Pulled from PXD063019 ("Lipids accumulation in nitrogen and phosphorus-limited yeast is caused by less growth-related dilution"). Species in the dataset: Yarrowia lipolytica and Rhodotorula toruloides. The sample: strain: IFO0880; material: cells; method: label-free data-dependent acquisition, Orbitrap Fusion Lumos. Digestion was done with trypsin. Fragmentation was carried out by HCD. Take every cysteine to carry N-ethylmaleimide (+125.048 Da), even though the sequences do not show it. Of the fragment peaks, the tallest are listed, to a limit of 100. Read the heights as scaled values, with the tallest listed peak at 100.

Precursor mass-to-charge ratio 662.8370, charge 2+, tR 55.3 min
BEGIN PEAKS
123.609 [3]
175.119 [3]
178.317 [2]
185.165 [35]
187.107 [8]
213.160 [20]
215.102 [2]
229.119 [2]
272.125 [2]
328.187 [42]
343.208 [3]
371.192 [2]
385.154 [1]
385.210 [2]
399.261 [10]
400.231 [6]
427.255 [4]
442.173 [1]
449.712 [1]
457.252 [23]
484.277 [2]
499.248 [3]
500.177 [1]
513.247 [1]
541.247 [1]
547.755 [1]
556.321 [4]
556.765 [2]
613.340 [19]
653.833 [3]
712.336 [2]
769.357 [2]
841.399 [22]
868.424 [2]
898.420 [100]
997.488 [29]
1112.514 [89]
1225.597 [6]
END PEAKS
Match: VLDVGCGVGGPAR - confident
Modified residues: only the fixed ones
Molecular formula: C56H93N17O18S
Theoretical neutral mass: 1323.6605 Da
Matched intensity: 98%
Backbone bonds with an ion: 11 of 12
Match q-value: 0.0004
Order not fixed by the main ion series: P11-A12
Assigned peaks: 898.42: y9 | 1112.51: y11 | 328.19: b3 | 185.17: a2 | 997.49: y10 | 457.25: y5 | 841.40: y8 | 213.16: b2 | 613.34: y7 | 399.26: a4 | 187.11: internal-DV-CO | 400.23: y4 | 1225.60: y12 | 427.26: b4 | 556.32: y6 | 499.25: y10²⁺ | 343.21: y3 | 175.12: y1 | 653.83: prec-H2O²⁺ | 385.21: internal-LDVG | 868.42: b8 | 229.12: internal-LD | 769.36: b7 | 215.10: internal-DV | 712.34: b6 | 484.28: b5 | 556.77: y11²⁺ | 272.13: internal-DVG | 442.17: internal-VGCG | 449.71: y9²⁺ | 385.15: internal-VGC | 547.76: y11-H2O²⁺